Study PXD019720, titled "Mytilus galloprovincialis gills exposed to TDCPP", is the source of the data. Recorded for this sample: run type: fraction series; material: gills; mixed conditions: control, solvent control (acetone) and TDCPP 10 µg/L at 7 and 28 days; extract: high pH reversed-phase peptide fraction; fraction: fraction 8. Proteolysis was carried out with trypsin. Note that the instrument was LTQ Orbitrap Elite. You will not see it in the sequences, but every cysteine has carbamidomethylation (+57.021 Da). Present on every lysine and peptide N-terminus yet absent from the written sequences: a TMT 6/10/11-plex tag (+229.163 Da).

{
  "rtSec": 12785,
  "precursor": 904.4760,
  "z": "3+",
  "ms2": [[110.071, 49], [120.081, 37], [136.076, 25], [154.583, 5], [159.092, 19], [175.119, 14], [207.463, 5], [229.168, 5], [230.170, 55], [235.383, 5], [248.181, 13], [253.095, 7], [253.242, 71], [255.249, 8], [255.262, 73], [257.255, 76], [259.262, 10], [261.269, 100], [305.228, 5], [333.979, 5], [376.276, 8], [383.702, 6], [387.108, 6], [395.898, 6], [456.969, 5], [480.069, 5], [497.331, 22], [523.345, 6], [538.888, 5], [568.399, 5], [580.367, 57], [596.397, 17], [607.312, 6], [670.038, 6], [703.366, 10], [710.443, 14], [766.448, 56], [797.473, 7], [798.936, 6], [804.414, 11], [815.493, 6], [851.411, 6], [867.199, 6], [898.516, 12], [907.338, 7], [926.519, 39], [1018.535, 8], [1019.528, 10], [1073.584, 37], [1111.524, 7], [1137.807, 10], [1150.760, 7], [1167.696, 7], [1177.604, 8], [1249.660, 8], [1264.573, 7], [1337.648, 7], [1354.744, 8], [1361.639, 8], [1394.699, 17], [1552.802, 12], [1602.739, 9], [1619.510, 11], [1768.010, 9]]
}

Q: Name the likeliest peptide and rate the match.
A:
1. GPLVNSEFYTGWLDHWGFK (99%)

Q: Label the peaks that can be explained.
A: 110.071 Imm-H, 120.081 Imm-F, 136.076 Imm-Y, 159.092 Imm-W, 230.170 cleaved tag, 376.276 y1, 497.331 b3, 523.345 y2, 568.399 a4, 580.367 y3, 596.397 b4, 710.443 b5, 766.448 y4, 797.473 b6, 898.516 a7, 926.519 b7, 1018.535 y6, 1073.584 b8

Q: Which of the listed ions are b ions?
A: b3, b4, b5, b6, b7 and b8.